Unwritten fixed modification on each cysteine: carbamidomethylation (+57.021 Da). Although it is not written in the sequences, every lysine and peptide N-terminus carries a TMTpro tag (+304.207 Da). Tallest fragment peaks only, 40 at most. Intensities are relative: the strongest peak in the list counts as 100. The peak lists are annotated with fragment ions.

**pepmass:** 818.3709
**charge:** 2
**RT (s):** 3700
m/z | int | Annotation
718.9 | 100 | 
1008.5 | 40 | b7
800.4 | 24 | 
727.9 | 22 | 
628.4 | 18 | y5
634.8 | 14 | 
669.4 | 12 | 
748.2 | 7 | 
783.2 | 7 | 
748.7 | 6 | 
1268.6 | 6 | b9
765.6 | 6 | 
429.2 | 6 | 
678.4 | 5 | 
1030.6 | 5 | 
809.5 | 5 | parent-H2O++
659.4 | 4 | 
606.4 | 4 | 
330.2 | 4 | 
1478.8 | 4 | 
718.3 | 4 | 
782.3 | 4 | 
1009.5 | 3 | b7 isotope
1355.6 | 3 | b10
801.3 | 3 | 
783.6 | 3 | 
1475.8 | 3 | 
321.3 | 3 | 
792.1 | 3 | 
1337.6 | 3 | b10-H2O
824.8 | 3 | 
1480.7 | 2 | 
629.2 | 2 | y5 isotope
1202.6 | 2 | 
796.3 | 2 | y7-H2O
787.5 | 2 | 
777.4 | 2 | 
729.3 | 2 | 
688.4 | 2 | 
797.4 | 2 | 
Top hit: SDEEGGEPYSVY
Certainty: high, 90%
PTMs: only the fixed ones
Formula: C65[13C]7H103N13[15N]2O28
Calculated monoisotopic mass: 1634.7273 Da
Share of listed intensity explained: 24%
Cleavages seen: 3 of 11
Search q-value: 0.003
From protein: Zinc metalloproteinase / aureolysin (KY5_6977c, A0A291QKM1)
Position in protein: 653-664
Order not fixed by the main ion series: S1-E7, P8-Y9, V11-Y12

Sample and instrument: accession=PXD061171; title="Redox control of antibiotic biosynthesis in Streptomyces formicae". The origin of the sample is Streptomyces formicae. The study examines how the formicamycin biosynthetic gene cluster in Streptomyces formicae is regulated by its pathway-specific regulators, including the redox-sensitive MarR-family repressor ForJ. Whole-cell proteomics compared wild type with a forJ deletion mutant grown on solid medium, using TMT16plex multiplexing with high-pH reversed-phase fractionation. Conditions of this sample: material: whole-cell biomass; medium: SFM agar; time: 5 days growth. The protease used was trypsin. Instrument and fragmentation method: Orbitrap Eclipse, CID. Fragment masses are of low resolution, good to about 0.5 m/z.